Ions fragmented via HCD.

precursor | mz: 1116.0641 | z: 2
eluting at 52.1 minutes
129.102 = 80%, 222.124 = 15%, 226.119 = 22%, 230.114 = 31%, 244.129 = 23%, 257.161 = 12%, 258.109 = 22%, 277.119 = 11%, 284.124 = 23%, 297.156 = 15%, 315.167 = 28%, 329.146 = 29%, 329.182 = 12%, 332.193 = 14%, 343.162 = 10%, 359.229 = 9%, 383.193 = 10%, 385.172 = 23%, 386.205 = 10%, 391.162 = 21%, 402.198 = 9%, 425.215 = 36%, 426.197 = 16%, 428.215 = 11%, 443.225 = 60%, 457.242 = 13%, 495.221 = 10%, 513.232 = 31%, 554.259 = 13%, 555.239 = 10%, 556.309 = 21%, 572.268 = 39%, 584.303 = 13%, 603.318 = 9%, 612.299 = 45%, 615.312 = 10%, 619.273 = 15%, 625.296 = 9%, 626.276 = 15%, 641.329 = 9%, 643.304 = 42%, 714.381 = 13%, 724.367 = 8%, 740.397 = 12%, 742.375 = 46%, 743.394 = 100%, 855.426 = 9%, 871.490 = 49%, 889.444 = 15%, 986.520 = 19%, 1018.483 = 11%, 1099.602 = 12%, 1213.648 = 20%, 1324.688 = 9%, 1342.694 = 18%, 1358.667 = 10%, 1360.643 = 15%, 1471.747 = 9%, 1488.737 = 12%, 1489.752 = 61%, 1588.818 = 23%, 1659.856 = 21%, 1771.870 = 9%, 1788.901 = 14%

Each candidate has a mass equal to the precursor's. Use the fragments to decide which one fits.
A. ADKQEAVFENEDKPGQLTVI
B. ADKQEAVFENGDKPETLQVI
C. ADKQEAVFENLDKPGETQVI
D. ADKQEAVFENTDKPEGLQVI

Best fit: C

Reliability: very high, 99%
Identified fragments:
| m/z | ion |
|---|---|
| 359.23 | y3 +QVI |
| 743.39 | y7 |
| 871.49 | y8 +K |
| 986.52 | y9 +D |
| 1099.60 | y10 +L |
| 1213.65 | y11 +N |
| 1342.69 | y12 +E |
| 1489.75 | y13 +F |
| 1588.82 | y14 +V |
| 1659.86 | y15 +A |
| 1788.90 | y16 +E |
| 315.17 | b3 +ADK |
| 443.23 | b4 +Q |
| 572.27 | b5 +E |
| 643.30 | b6 +A |
| 742.38 | b7 +V |
| 889.44 | b8 +F |
| 1018.48 | b9 +E |
| 1360.64 | b12 +NLD |
| 1488.74 | b13 +K |
| 1771.87 | b16 +PGE |
| 1324.69 | y12-18 |
| 1471.75 | y13-18 |
| 297.16 | b3-18 |
| 425.22 | b4-18 |
| 426.20 | b4-17 |
| 554.26 | b5-18 |
| 555.24 | b5-17 |
| 625.30 | b6-18 |
| 626.28 | b6-17 |
| 724.37 | b7-18 |
| 615.31 | a6 |
| 714.38 | a7 |
| 230.11 | TQ internal |
| 244.13 | DK internal |
| 257.16 | KQ internal |
| 258.11 | QE internal |
| 277.12 | FE internal |
| 284.12 | PGE internal |
| 329.15 | QEA internal |
| 329.18 | TQV internal |
| 343.16 | NLD internal |
| 385.17 | PGET internal |
| 386.21 | KQE internal |
| 391.16 | FEN internal |
| 428.22 | QEAV internal |
| 457.24 | KQEA internal |
| 513.23 | PGETQ internal |
| 612.30 | PGETQV internal |